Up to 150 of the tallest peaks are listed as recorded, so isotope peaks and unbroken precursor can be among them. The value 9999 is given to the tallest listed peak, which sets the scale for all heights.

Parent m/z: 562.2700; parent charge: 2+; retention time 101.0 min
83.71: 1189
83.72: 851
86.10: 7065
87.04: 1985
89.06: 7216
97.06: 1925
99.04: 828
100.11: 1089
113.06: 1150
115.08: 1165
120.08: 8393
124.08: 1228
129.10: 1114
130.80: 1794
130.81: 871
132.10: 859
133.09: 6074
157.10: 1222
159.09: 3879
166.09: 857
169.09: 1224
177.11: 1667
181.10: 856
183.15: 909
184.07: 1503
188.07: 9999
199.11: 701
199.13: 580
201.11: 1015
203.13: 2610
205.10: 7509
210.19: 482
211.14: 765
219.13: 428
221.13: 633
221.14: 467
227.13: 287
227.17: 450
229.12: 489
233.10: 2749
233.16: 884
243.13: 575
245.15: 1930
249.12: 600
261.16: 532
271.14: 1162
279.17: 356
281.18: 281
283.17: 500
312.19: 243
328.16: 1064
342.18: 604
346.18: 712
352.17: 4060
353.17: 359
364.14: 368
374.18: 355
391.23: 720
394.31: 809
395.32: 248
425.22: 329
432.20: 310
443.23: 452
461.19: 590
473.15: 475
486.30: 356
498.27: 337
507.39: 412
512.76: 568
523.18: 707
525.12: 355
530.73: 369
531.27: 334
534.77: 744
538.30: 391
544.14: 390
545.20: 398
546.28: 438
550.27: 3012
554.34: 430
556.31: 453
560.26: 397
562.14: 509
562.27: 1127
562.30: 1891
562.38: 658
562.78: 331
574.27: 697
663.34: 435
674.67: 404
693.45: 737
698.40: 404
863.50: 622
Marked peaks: 205.10 y(1); 352.17 y(2); 550.27 y(4); 233.10 b(2); 364.14 b(3); 461.19 b(4); 574.27 b(5); 546.28 a(5); 562.27 p^2; 312.19 internal LPT; 328.16 internal PTF-18; 342.18 internal MPL; 346.18 internal PTF; 556.31 internal PLPTF; 86.10 imm L/I; 120.08 imm F; 159.09 imm W; 353.17 y(2)+i
Leading candidate: TMMPLPTFW
Estimated confidence: 99%
Theoretical neutral mass: 1122.5242 Da
Mass error: +1.1 ppm
Share of listed intensity explained: 35%
Bonds covered: 6 of 8
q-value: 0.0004
Protein match: Sodium- and chloride-dependent taurine transporter (SLC6A6, P31641)
Location: 379-387
Precursor neutral mass: 1122.525 Da

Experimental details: Source organism: Homo sapiens. Which protease was used? None; the peptides were measured undigested. The experiment used Q Exactive HF as its mass spectrometer.